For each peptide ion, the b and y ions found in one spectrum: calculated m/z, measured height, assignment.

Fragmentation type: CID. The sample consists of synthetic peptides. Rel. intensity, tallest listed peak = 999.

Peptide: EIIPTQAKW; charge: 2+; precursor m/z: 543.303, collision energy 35
205.097	90	y1
243.134	180	b2
333.192	50	y2
356.218	170	b3
365.698	729	y6^2+
404.229	80	y3
422.240	160	y7^2+
441.258	20	b8^2+
532.288	30	y4
633.336	20	y5
730.388	999	y6
753.414	20	b7
843.472	130	y7
881.509	60	b8

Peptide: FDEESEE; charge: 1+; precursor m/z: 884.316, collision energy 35
364.135	40	y3
392.145	70	b3
493.178	70	y4
521.188	390	b4
608.220	320	b5
622.220	100	y5
737.247	999	y6

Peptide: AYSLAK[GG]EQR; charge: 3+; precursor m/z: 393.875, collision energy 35
175.119	10	y1
235.108	170	b2
303.178	40	y2
322.140	20	b3
337.683	90	y4^2+
373.201	90	y5^2+
374.703	320	b6^2+
429.743	40	y6^2+
432.220	60	y3
473.259	999	y7^2+
554.791	70	y8^2+
745.395	10	y5

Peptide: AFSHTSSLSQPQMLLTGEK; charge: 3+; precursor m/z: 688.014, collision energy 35
276.155	10	y2
333.177	50	y3
396.220	20	y7^2+
416.203	50	b8^2+
434.225	110	y4
443.204	10	b4
459.719	110	b9^2+
460.250	40	y8^2+
508.776	999	y9^2+
523.749	480	b10^2+
544.251	30	b5
547.309	110	y5
572.805	90	y10^2+
616.321	100	y11^2+
631.283	20	b6
636.304	90	b12^2+
660.393	110	y6
672.863	20	y12^2+
701.825	60	b13^2+
716.379	20	y13^2+
718.315	20	b7
758.367	130	b14^2+
759.895	10	y14^2+
791.433	110	y7
810.419	20	y15^2+
814.909	70	b15^2+
831.400	160	b8
865.433	130	b16^2+
878.949	40	y16^2+
918.432	70	b9
919.492	60	y8
922.465	20	y17^2+
958.465	110	b18^2+
1016.544	829	y9
1046.490	460	b10
1144.603	20	y10

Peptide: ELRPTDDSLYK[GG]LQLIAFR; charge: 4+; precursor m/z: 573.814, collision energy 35
175.119	20	y1
197.116	10	y3^2+
243.134	50	b2
253.658	110	y4^2+
310.200	70	y5^2+
322.187	170	y2
356.685	90	b6^2+
374.229	70	y6^2+
393.224	939	y3
399.235	10	b3
414.198	10	b7^2+
422.584	40	y9^3+
430.771	90	y7^2+
457.714	40	b8^2+
460.278	70	y10^3+
478.240	10	b11^3+
489.289	40	y11^3+
496.288	150	b4
506.309	849	y4
514.256	270	b9^2+
515.935	70	b12^3+
527.631	30	y12^3+
551.840	210	y8^2+
558.621	120	b13^3+
595.788	190	b10^2+
597.336	330	b5
619.393	699	y5
632.007	20	y15^3+
633.372	819	y9^2+
634.011	999	b15^3+
657.690	60	b16^3+
684.041	50	y16^3+
689.914	130	y10^2+
706.713	10	b17^3+
712.362	20	b6
716.857	70	b11^2+
721.736	20	y17^3+
733.430	50	y11^2+
747.451	90	y6
773.399	120	b12^2+
790.943	30	y12^2+
827.389	20	b7
837.428	170	b13^2+
848.457	10	y13^2+
860.535	20	y7
893.970	170	b14^2+
914.421	50	b8
950.512	10	b15^2+
1027.505	30	b9
1190.569	20	b10

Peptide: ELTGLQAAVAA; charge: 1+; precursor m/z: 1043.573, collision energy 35
530.293	10	y6
642.346	50	b6
713.383	60	b7
784.420	190	b8
801.446	20	y9
883.488	999	b9
954.525	759	b10

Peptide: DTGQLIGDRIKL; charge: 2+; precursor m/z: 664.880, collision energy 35
217.082	30	b2
373.281	30	y3
402.162	70	b4
464.303	30	y8^2+
478.743	10	b9^2+
515.246	200	b5
528.332	50	y9^2+
529.382	310	y4
535.285	20	b10^2+
556.843	210	y10^2+
599.333	599	b11^2+
607.367	999	y11^2+
628.330	160	b6
644.409	70	y5
685.352	20	b7
701.430	529	y6
800.378	80	b8
814.515	340	y7
927.599	170	y8
956.480	40	b9
1112.679	20	y10

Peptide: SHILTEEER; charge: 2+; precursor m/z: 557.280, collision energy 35
175.119	20	y1
225.098	569	b2
226.137	20	b4^2+
304.162	160	y2
338.182	579	b3
433.204	80	y3
451.266	180	b4
513.764	100	y8^2+
552.314	10	b5
663.294	460	y5
681.357	30	b6
776.378	909	y6
810.399	100	b7
889.463	999	y7
939.442	40	b8